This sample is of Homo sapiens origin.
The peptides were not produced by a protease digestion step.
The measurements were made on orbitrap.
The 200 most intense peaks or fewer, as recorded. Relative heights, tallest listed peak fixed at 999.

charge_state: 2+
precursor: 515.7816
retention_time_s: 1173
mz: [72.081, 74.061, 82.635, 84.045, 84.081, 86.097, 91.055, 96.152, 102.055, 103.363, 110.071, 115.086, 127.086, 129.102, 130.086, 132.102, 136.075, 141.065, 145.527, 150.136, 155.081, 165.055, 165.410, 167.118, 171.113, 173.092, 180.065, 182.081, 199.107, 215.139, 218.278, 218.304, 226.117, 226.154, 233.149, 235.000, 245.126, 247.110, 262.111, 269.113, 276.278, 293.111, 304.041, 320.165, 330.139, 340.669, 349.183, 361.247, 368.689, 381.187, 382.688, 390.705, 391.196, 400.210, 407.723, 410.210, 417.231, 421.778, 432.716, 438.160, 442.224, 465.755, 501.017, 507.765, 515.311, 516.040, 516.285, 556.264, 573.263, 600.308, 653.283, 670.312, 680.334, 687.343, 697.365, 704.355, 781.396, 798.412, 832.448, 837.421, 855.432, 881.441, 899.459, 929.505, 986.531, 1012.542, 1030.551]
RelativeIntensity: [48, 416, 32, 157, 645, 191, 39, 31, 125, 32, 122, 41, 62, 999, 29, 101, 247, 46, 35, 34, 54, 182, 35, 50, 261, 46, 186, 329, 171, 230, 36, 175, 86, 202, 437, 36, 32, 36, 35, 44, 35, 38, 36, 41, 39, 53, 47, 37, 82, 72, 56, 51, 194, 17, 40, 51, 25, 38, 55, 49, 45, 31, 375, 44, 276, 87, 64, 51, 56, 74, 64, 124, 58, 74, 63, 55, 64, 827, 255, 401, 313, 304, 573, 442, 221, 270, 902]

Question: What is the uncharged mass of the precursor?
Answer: 1029.549 Da, where the mass equals 2 times (m/z − 1.00728).

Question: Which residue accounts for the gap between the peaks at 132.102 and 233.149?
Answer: The observed gap, 101.047, agrees with the residue mass of threonine (T), 101.048.

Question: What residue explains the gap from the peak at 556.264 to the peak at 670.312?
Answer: Gap 114.048: asparagine (N), residue mass 114.043.

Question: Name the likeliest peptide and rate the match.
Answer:
1) TPKDNNKTL (confident)

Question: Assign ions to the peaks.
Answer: 74.061 is a1, 84.081 is imm. K-17, 86.097 is imm. L/I, 132.102 is y1, 171.113 is a2, 199.107 is b2, 215.139 is y2-18, 233.149 is y2, 361.247 is y3, 390.705 is b7-18^2, 391.196 is b7-17^2, 407.723 is y7-18^2, 442.224 is b4, 556.264 is b5, 653.283 is b6-17, 670.312 is b6, 687.343 is y6-17, 697.365 is int. PKDNNK, 704.355 is y6, 781.396 is b7-17, 798.412 is b7, 832.448 is y7, 881.441 is b8-18, 899.459 is b8, 929.505 is y8, 1030.551 is precursor

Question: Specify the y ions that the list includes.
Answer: y1, y2, y3, y6, y7 and y8.